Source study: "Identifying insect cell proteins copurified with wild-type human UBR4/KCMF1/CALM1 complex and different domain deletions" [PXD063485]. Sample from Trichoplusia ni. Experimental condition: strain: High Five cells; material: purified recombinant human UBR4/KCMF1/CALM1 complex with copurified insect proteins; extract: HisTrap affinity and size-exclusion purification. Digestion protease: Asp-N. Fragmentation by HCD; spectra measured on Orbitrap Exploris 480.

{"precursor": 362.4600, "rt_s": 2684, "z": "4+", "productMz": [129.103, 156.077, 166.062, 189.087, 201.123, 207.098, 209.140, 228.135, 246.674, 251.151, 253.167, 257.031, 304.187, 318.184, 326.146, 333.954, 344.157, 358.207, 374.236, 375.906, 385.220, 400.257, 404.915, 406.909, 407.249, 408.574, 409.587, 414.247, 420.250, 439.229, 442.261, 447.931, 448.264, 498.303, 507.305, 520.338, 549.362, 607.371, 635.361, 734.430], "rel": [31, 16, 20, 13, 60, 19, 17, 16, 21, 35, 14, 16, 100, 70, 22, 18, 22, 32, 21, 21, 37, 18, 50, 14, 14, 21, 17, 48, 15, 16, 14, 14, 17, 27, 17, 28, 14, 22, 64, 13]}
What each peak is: 189.087 -> y2-H2O | 201.123 -> a2 | 207.098 -> y2 | 228.135 -> internal-VQ | 251.151 -> internal-IH | 318.184 -> b5(2+) | 326.146 -> y3-H2O | 344.157 -> y3 | 358.207 -> prec-NH3(4+) | 385.220 -> b3 | 406.909 -> y10(3+) | 407.249 -> internal-RIH | 414.247 -> b10(3+) | 439.229 -> y4-H2O | 447.931 -> b11(3+) | 448.264 -> b11(3+) 13C | 498.303 -> b4 | 507.305 -> internal-QKLH | 520.338 -> internal-LRIH | 607.371 -> a5 | 635.361 -> b5 | 734.430 -> b6
Match: DLRIHVQKLHTS (high, 99%)
Mods: none
Chemical formula: C63H107N21O18
Mass error: +0.4 ppm
Bond coverage: 8 of 11
Source protein: Transcriptional repressor CTCFL-like (LOC113503682, A0A7E5WLA4)
Location: 368-379
Residues the ladder does not order: D1-L2, Q7-L9